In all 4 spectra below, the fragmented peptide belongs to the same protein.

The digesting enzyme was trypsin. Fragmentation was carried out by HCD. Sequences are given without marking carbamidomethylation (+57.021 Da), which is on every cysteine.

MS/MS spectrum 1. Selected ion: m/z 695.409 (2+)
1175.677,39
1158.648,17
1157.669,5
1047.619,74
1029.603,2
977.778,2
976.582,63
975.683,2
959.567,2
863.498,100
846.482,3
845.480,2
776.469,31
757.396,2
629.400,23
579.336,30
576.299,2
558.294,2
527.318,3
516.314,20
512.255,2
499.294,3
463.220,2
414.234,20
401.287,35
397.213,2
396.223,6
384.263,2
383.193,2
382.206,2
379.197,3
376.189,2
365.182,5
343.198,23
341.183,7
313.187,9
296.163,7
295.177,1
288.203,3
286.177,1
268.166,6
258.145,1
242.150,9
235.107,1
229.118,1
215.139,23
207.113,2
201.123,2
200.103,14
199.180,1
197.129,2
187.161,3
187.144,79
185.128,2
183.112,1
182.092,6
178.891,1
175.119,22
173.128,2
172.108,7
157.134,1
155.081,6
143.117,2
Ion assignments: 175.12 = y1 +R, 288.20 = y2 +L, 401.29 = y3 +L, 516.31 = y4 +D, 629.40 = y5 +L, 776.47 = y6 +F, 863.50 = y7 +S, 976.58 = y8 +L, 1047.62 = y9 +A, 1175.68 = y10 +Q, 215.14 = b2 +TL, 343.20 = b3 +Q, 414.23 = b4 +A, 527.32 = b5 +L, 384.26 = y3-NH3, 845.48 = y7-H2O, 1029.60 = y9-H2O, 1157.67 = y10-H2O, 1158.65 = y10-NH3, 579.34 = y10-H2O++, 197.13 = b2-H2O, 396.22 = b4-H2O, 187.14 = a2, 157.13 = internal-AL-CO, 172.11 = internal-QA-CO, 173.13 = internal-LS-CO, 183.11 = internal-LS-H2O, 185.13 = internal-AL, 200.10 = internal-QA, 201.12 = internal-LS, 207.11 = internal-SF-CO, 229.12 = internal-LD, 235.11 = internal-SF, 242.15 = internal-LQ, 313.19 = internal-LQA, 376.19 = internal-FLD, 463.22 = internal-SFLD
Putative peptide: TLQALSFLDLLR
Match confidence: confident, 99%

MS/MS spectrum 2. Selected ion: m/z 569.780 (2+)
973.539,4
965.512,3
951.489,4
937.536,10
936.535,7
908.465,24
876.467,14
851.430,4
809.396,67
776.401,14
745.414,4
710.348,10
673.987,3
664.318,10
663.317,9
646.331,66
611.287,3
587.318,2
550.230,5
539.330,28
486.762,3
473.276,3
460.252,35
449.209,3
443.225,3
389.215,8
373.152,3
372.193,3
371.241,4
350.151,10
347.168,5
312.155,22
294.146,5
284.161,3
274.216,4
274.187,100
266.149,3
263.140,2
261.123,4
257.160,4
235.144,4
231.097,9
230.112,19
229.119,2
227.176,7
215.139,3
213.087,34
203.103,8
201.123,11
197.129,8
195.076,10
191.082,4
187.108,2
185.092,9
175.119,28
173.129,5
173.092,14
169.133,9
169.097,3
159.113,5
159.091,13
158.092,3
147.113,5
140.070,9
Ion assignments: 175.12 = y1 +R, 274.19 = y2 +V, 389.22 = y3 +D, 460.25 = y4 +A, 646.33 = y5 +W, 809.40 = y6 +Y, 908.47 = y7 +V, 231.10 = b2 +ET, 158.09 = y1-NH3, 257.16 = y2-NH3, 443.23 = y4-NH3, 213.09 = b2-H2O, 312.16 = b3-H2O, 203.10 = a2, 173.13 = internal-TV-CO, 201.12 = internal-TV, 235.14 = internal-VY-CO, 263.14 = internal-VY, 350.15 = internal-YW, 373.15 = internal-WAD, 159.09 = imm W
Putative peptide: ETVYWADVR
Match confidence: confident, 99%

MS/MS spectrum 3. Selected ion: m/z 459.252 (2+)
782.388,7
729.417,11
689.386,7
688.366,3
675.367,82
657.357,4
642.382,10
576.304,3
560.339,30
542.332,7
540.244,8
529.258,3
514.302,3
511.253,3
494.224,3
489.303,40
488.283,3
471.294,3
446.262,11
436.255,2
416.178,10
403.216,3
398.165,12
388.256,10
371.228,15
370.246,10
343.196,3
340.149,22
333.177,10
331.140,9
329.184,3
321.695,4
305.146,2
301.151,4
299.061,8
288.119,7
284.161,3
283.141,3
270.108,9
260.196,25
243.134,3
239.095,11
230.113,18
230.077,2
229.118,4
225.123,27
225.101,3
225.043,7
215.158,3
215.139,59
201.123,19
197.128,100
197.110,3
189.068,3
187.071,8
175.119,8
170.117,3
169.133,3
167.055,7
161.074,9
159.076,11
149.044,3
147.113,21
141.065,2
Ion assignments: 147.11 = y1 +K, 260.20 = y2 +L, 388.26 = y3 +Q, 489.30 = y4 +T, 560.34 = y5 +A, 675.37 = y6 +D, 243.13 = b2 +EI, 370.25 = y3-H2O, 371.23 = y3-NH3, 471.29 = y4-H2O, 542.33 = y5-H2O, 657.36 = y6-H2O, 329.18 = y6-H2O++, 225.12 = b2-H2O, 340.15 = b3-H2O, 215.14 = a2, 159.08 = internal-DA-CO, 187.07 = internal-DA, 201.12 = internal-ID-CO, 229.12 = internal-ID, 230.11 = internal-TQ, 270.11 = internal-DAT-H2O, 283.14 = internal-ATQ-H2O, 288.12 = internal-DAT, 301.15 = internal-ATQ, 343.20 = internal-TQL, 416.18 = internal-DATQ
Putative peptide: EIDATQLK
Match confidence: confident, 99%

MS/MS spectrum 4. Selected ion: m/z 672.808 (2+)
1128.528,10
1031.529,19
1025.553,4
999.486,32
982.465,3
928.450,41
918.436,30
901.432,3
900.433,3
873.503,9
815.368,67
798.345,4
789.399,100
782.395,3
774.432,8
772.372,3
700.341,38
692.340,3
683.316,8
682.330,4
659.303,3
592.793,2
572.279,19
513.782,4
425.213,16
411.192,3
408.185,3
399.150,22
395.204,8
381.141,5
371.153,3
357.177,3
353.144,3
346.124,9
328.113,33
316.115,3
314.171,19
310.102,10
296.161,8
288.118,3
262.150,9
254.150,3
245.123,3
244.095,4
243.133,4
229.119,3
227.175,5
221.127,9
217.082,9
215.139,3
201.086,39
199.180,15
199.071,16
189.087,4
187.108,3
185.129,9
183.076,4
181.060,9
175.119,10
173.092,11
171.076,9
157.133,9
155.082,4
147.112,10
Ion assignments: 175.12 = y1 +R, 262.15 = y2 +S, 425.21 = y3 +Y, 572.28 = y4 +F, 700.34 = y5 +Q, 815.37 = y6 +D, 408.19 = y6++, 928.45 = y7 +L, 999.49 = y8 +A, 1128.53 = y9 +E, 217.08 = b2 +ES, 346.12 = b3 +E, 245.12 = y2-NH3, 682.33 = y5-H2O, 683.32 = y5-NH3, 798.35 = y6-NH3, 982.47 = y8-NH3, 199.07 = b2-H2O, 328.11 = b3-H2O, 399.15 = b4-H2O, 189.09 = a2, 157.13 = internal-AL-CO, 185.13 = internal-AL, 229.12 = internal-LD, 288.12 = internal-SEA, 357.18 = internal-LDQ
Putative peptide: ESEALDQFYSR
Match confidence: confident, 99%
Probably co-isolated: EALLEPQNAGFR/2 at m/z 672.85, with 201.09 = b2, 314.17 = b3, 789.40 = y7, 918.44 = y8, 1031.53 = y9

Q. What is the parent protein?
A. Uncharacterized protein (B9G79_10575, A0A1Z3N978, Bdellovibrio bacteriovorus).

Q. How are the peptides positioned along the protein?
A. ETVYWADVR (219-227), ESEALDQFYSR (393-403), EIDATQLK (749-756), TLQALSFLDLLR (893-904).

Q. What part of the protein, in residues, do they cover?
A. Together they cover 40 out of 1330 residues (3%).